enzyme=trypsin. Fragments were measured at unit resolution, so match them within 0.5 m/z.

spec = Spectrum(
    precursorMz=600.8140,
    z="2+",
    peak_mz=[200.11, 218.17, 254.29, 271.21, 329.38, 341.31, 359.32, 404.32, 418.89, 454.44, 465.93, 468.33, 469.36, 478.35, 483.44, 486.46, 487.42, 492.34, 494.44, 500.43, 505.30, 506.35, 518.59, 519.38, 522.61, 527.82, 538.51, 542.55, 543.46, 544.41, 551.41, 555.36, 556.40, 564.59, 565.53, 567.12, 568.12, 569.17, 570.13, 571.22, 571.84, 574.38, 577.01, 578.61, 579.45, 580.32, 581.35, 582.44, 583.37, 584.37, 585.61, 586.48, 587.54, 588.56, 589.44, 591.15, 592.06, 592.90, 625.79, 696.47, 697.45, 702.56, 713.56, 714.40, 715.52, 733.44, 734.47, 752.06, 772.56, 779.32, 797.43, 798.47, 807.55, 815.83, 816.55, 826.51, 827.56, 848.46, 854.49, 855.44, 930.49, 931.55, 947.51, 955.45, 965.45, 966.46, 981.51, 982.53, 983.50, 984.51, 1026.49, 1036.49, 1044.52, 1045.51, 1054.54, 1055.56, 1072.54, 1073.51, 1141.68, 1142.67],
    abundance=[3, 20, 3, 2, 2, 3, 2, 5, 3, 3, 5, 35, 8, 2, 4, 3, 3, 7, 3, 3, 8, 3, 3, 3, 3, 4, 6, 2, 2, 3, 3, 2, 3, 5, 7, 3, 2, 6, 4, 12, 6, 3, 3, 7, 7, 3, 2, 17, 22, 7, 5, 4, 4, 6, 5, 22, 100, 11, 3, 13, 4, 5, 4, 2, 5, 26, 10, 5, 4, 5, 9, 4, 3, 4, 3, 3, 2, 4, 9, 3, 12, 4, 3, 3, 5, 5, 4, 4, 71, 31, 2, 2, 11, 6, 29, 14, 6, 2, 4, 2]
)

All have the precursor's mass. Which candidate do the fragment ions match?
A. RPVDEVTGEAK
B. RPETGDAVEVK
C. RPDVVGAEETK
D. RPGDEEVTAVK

Choice A (RPVDEVTGEAK).

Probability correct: 99%
Peak identities: 218.17: y2 | 404.32: y4 | 505.30: y5 | 733.44: y7 | 848.46: y8 | 947.51: y9 | 1044.52: y10 | 468.33: b4 | 696.47: b6 | 797.43: b7 | 854.49: b8 | 983.50: b9 | 1054.54: b10 | 930.49: y9-17 | 965.45: b9-18 | 1036.49: b10-18 | 592.06: p-18(2+) | 469.36: b4 M+1 | 506.35: y5 M+1 | 697.45: b6 M+1 | 734.47: y7 M+1 | 798.47: b7 M+1 | 855.44: b8 M+1 | 931.55: y9-17 M+1 | 984.51: b9 M+1 | 1045.51: y10 M+1 | 1055.56: b10 M+1